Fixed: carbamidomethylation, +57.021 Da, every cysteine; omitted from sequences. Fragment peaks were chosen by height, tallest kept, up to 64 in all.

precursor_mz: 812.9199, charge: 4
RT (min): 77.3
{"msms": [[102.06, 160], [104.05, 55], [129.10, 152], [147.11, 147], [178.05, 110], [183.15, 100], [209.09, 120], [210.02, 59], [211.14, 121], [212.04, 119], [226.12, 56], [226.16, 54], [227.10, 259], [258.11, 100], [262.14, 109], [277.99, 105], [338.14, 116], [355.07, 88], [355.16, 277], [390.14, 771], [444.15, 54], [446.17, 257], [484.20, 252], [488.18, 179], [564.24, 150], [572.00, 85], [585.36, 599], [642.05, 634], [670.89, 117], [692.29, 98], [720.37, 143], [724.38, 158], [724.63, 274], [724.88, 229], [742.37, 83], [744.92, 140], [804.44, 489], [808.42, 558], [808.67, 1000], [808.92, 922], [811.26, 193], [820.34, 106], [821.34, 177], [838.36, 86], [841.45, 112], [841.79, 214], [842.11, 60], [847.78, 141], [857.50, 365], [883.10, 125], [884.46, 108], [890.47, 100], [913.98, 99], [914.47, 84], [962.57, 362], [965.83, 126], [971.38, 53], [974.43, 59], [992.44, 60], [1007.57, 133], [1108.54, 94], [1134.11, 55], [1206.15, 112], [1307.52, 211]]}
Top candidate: QPEPEQEPGMSDPLPKPLRDPLPDPLLDK
Assignment confidence: 90%
Modifications: none
Molecular formula: C144H230N36O47S
Monoisotopic mass: 3247.6435 Da
Share of listed intensity explained: 71%
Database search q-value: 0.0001
Source protein: Pulmonary surfactant-associated protein B (SFTPB, P07988)
Species: Homo sapiens
Measured neutral mass: 3247.650 Da
Order not fixed by the main ion series: Q1-P2, P4-E7, P8-G9, M10-D12, P13-L14, P15-K16, P17-D20, P21-D24, P25-L27
Peak labels: p-NH3^4 (808.67), p-NH3^4 M+1 (808.92), y_17^3 (642.05), y_5 (585.36), p-H2O^4 (808.42), y_22^3 (804.44), y_15^2 (857.50), y_17^2 (962.57), b_3 (355.16), y_26^4 M+1 (724.63), internal PE (227.10), internal EPEQ (484.20), y_26^4 M+2 (724.88), b_12-H2O (1307.52), b_7-NH3 (821.34), imm(E) (102.06), y_26^4 (724.38), y_1-H2O (129.10), b_5-NH3 (564.24), y_1 (147.11), y_13^2 (744.92), y_9 (1007.57), internal PL (211.14), b_2-NH3 (209.09), b_3-NH3 (338.14), y_22^2 (1206.15), y_2 (262.14), b_7-H2O (820.34), internal PL-CO (183.15), internal EQ (258.11), b_6-NH3 (692.29), b_7 (838.36), y_15^3 (572.00), b_9 (992.44), b_9-H2O (974.43), b_2 (226.12), imm(M) (104.05), internal PK (226.16)

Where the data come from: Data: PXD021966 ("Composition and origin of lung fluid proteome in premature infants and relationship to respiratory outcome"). Organism of origin: Homo sapiens. The proteins were cleaved with trypsin. Acquired on Q Exactive with HCD.